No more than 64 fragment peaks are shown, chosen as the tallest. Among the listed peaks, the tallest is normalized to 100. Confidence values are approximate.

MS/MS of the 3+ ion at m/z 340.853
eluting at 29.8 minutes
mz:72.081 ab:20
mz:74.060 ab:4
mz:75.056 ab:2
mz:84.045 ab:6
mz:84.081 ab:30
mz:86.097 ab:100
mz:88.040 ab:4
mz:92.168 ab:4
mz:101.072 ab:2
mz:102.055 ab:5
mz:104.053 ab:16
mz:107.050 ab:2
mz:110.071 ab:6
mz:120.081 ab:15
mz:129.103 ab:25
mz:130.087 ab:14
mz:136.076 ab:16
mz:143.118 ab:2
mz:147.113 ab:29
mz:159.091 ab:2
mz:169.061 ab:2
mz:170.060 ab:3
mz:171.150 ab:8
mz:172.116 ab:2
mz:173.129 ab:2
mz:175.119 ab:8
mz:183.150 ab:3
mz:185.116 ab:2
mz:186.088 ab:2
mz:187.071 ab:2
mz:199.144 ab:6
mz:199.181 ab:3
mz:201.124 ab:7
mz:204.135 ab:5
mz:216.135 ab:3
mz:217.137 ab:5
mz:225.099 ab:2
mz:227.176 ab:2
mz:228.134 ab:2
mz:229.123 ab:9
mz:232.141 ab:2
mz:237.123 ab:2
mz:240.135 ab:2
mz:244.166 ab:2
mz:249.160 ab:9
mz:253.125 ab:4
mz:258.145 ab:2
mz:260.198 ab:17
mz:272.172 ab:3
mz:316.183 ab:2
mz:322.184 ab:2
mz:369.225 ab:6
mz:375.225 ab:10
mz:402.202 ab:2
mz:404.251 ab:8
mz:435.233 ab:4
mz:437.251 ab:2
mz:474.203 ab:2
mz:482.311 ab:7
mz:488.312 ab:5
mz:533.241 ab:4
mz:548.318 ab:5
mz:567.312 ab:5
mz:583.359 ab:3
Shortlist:
1. SKEGMIDIK | 0.99
Mods: none; Molecular formula: C43H77N11O15S; Theoretical neutral mass: 1019.5321 Da; Share of listed intensity explained: 58%; Bond coverage: 6 of 8; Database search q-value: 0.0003; Source protein: Ras-related protein Rab-6B (Rab6b, P61294); Position in protein: 184-192; Observed mass: 1019.537 Da; Order not fixed by the main ion series: S1-K2, E3-G4
Ion assignments: {"74.060": "y1++", "84.045": "Imm-E-H2O", "84.081": "Imm-K-NH3", "86.097": "Imm-L/I", "88.040": "Imm-D", "102.055": "Imm-E", "104.053": "Imm-M", "129.103": "y1-H2O", "130.087": "y1-NH3", "147.113": "y1", "169.061": "int. EG-H2O", "187.071": "int. EG", "216.135": "b2", "240.135": "int. KE-H2O", "258.145": "int. KE", "260.198": "y2", "375.225": "y3", "402.202": "b4", "488.312": "y4", "533.241": "b5"}

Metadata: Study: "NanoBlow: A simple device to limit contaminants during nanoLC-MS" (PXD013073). This sample is of Mus musculus origin. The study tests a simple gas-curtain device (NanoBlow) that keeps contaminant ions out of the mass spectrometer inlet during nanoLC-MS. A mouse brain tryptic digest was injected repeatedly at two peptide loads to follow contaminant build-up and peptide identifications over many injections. The sample: material: brain tryptic digest; dose: 100 ng peptide injected. For digestion, trypsin was used. The measurements used Q Exactive as the mass spectrometer and HCD for fragmentation.